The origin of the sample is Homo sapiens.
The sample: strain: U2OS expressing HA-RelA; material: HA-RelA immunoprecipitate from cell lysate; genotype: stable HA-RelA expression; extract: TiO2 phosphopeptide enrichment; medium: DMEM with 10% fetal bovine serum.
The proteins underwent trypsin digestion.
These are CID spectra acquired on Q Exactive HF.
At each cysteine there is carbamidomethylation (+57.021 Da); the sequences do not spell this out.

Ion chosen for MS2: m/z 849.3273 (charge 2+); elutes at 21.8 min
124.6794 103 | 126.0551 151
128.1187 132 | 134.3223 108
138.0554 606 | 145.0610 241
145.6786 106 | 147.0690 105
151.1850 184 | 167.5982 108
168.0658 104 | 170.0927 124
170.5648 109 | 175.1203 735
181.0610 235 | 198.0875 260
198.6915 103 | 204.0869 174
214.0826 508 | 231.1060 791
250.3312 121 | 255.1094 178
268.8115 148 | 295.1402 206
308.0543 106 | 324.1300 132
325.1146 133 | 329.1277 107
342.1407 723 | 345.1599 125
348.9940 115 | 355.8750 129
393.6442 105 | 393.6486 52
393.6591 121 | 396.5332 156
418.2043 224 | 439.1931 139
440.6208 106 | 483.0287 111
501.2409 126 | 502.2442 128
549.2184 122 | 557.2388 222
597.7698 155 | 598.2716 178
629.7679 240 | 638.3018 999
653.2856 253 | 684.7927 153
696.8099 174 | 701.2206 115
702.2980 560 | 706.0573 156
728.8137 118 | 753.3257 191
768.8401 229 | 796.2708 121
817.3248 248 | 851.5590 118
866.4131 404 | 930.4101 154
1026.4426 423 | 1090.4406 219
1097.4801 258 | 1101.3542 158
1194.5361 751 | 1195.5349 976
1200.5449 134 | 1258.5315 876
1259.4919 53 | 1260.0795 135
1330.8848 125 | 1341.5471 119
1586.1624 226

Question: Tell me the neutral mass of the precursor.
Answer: It is 1696.640 Da, since (m/z − 1.00728) × 2 gives that value.

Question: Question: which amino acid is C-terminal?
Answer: Arginine (R).

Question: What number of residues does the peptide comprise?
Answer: 14 residues in total.

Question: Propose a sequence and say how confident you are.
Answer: SGS[Phospho]QPACLDHM[Oxidation]QDR [85%]; S[Phospho]GSQPACLDHM[Oxidation]QDR [10%]

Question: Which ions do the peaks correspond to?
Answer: 145.0610 b2; 175.1203 y1; 214.0826 b3-H3PO4; 329.1277 internal PAC; 342.1407 b4-H3PO4; 345.1599 internal ACL; 418.2043 y3; 439.1931 b5-H3PO4; 501.2409 y4-CH4SO; 557.2388 internal PACLD; 597.7698 y10-CH4SO++; 598.2716 y10-CH4SO++ isotope; 629.7679 y10++; 638.3018 y5-CH4SO; 684.7927 y11-H2O++; 702.2980 y5; 753.3257 y6-CH4SO; 817.3248 y6; 866.4131 y7-CH4SO; 930.4101 y7; 1026.4426 y8-CH4SO; 1090.4406 y8; 1097.4801 y9-CH4SO; 1194.5361 y10-CH4SO; 1195.5349 y10-CH4SO isotope; 1258.5315 y10

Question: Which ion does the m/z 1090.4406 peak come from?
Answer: The signal at m/z 1090.4406 corresponds to y8, namely the last 8 residues (CLDHMQDR), charge 1+.

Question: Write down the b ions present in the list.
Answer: b2.